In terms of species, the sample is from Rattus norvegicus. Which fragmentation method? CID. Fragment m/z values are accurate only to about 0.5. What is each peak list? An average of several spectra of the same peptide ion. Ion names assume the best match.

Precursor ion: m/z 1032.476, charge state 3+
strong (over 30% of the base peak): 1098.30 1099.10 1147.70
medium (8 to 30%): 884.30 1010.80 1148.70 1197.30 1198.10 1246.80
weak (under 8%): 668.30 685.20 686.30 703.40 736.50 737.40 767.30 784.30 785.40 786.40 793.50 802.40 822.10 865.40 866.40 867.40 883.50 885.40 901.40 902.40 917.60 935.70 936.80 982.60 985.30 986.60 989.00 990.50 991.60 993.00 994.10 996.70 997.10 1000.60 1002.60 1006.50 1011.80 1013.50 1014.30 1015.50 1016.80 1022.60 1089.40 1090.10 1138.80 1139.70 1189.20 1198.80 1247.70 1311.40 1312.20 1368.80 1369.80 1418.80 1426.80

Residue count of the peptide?
Its length is 29 residues.

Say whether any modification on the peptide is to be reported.
Yes. To report: carbamidomethylation on C19.

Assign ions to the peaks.
685.20 (b7-H2O), 686.30 (b7-NH3), 736.50 (y13^2), 822.10 (y15^2), 883.50 (b9-H2O), 884.30 (b9-NH3), 885.40 (b9-NH3 M+1), 901.40 (b9), 902.40 (b9 M+1), 935.70 (y17^2), 993.00 (y18^2), 1098.30 (y20^2), 1147.70 (y21^2), 1197.30 (y22^2), 1246.80 (y23^2), 1311.40 (y24^2), 1368.80 (y25^2)

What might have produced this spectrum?
NSGTDEVVVPLDNLGNPNC[Carbamidomethyl]DGHQQGYAPK [99%]

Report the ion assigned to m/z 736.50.
m/z 736.50 is identified as y13^2, representing the last 13 residues (PNCDGHQQGYAPK), charge 2+.